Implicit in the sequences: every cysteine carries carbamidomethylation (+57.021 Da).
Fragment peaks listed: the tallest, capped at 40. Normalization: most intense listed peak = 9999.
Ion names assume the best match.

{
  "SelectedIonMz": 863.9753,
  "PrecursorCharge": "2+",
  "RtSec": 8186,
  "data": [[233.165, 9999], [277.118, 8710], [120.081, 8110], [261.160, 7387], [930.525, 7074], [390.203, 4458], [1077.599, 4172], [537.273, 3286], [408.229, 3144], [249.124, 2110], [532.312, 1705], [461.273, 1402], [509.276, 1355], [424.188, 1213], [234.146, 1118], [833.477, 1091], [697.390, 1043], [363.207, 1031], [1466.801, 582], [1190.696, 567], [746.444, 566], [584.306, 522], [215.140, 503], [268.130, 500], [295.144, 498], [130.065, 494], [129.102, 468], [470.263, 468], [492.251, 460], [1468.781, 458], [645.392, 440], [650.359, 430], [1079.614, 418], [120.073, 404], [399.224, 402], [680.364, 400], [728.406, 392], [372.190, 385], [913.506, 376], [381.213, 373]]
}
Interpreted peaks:
- 234.146: y2 +SK
- 461.273: y4 +NL
- 532.312: y5 +A
- 645.392: y6 +L
- 746.444: y7 +T
- 833.477: y8 +S
- 930.525: y9 +P
- 1077.599: y10 +F
- 1190.696: y11 +I
- 1466.801: y13 +FE
- 261.160: b2 +FI
- 408.229: b3 +F
- 537.273: b4 +E
- 650.359: b5 +I
- 129.102: y1-H2O
- 913.506: y9-NH3
- 233.165: a2
- 509.276: a4
- 215.140: int TL
- 249.124: int FE-CO
- 277.118: int FE
- 372.190: int IFE-H2O
- 390.203: int IFE
- 399.224: int PSTL
- 470.263: int PSTLA
- 584.306: int PSTLAN
- 120.081: imm F
Best match: FIFEIFPSTLANLSK
Reliability: 99%
Also possible: none close
PTMs: none | Formula: C84H127N17O22 | Share of listed intensity explained: 90% | Bond coverage: 11 of 14 | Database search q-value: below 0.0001 | Neutral mass: 1725.936 Da | Residues the ladder does not order: F1-I2, N12-L13, S14-K15

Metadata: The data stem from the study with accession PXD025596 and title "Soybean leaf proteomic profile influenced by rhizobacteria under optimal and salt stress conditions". This one is from Glycine max. Recorded for this sample: material: leaf; setting: growth chamber, vermiculite; time: 28 days after planting. Enzymatic digestion was performed using trypsin. Spectra were acquired on Q Exactive HF.